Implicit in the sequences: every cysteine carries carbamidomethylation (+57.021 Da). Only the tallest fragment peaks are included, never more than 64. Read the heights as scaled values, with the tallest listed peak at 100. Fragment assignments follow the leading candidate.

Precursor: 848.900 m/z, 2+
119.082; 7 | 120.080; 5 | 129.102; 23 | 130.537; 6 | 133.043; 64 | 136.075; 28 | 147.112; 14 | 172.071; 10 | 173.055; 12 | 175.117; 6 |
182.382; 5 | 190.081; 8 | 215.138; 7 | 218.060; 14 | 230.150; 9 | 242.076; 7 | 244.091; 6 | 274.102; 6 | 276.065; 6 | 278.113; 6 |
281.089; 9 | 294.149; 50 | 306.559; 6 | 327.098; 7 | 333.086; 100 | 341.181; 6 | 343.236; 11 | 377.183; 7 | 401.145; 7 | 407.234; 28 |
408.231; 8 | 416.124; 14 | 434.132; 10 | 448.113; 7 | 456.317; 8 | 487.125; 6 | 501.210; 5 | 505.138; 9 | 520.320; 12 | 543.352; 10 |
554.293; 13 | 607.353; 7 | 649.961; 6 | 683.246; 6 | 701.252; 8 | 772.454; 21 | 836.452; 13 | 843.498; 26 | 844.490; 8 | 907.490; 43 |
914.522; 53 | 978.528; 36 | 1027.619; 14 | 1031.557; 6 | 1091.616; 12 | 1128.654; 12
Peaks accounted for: y1-H2O 129.102; immonium C(cam) 133.043; y1 147.112; b2 173.055; int. TL 215.138; int. CG 218.060; y2-CH4SO 230.150; int. GDT 274.102; int. DC 276.065; y2 294.149; b3 333.086; y3-CH4SO 343.236; y3 407.234; int. CGDT 434.132; int. DCGD 448.113; y4-CH4SO 456.317; b5-H2O 487.125; b5 505.138; y4 520.320; y5-CH4SO 543.352; y5 607.353; b7-H2O 701.252; y7-CH4SO 772.454; y7 836.452; y8-CH4SO 843.498; y8 907.490; y9 978.528; y10-CH4SO 1027.619; y10 1091.616
Call: GDCGDTLAATQSLLM[Oxidation]K
Confidence: 0.99
Mods: oxidation on M15 | Chemical formula: C68H117N19O27S2 | Share of listed intensity explained: 69% | Backbone bonds with an ion: 12 of 15 | Organism: Homo sapiens | Order not fixed by the main ion series: G1-D2, G4-D5, T10-Q11

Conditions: Source organism: Homo sapiens. Sample details: material: lung tissue; clinical group: adjacent non-tumor lung; method: label-free LC-MS/MS, Q Exactive, basic reversed-phase fractionation; fraction: bRPLC fraction 07. The digesting enzyme was trypsin. The experiment used HCD for fragmentation.